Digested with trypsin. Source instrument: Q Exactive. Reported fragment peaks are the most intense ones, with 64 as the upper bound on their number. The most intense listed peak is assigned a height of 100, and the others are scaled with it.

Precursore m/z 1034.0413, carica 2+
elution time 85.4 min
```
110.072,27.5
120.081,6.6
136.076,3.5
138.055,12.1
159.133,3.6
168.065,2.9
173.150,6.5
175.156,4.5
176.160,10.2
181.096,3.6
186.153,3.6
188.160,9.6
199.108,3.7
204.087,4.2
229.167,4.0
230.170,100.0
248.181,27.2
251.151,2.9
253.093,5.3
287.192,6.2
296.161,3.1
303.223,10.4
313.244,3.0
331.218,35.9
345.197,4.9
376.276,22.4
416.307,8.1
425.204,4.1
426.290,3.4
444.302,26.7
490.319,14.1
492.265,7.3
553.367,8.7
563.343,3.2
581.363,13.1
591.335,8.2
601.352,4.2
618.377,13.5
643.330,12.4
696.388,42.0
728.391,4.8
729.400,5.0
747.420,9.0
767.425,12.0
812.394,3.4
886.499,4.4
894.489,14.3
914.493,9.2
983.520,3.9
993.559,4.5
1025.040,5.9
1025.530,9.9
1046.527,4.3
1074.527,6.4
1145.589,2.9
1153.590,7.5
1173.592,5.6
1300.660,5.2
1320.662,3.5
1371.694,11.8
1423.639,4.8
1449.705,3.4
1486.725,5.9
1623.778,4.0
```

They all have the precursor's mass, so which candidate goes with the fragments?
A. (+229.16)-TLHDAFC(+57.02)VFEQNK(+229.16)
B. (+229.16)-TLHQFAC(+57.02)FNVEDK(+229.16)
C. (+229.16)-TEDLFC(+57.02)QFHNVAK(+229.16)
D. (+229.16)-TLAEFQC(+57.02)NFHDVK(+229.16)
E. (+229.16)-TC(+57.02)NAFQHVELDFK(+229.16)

The answer is A. Looking at matched b and y ions, we get 22 for A, 7 for B, 2 for C, 5 for D and 3 for E.

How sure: 0.99
What each peak is:
376.276  y1+
490.319  y2+
618.377  y3+
747.420  y4+
894.489  y5+
993.559  y6+
1153.590  y7+
1300.660  y8+
1371.694  y9+
1486.725  y10+
1623.778  y11+
812.394  y11++
331.218  b1+
444.302  b2+
581.363  b3+
696.388  b4+
767.425  b5+
914.493  b6+
1074.527  b7+
1173.592  b8+
1320.662  b9+
1449.705  b10+
601.352  y3-NH3+
426.290  b2-H2O+
303.223  a1+
416.307  a2+
553.367  a3+
886.499  a6+
1046.527  a7+
1025.040  precursor-H2O++
1025.530  precursor-NH3++
251.151  int(LH)
253.093  int(HD)
110.072  imm. H
120.081  imm. F
230.170  intact tag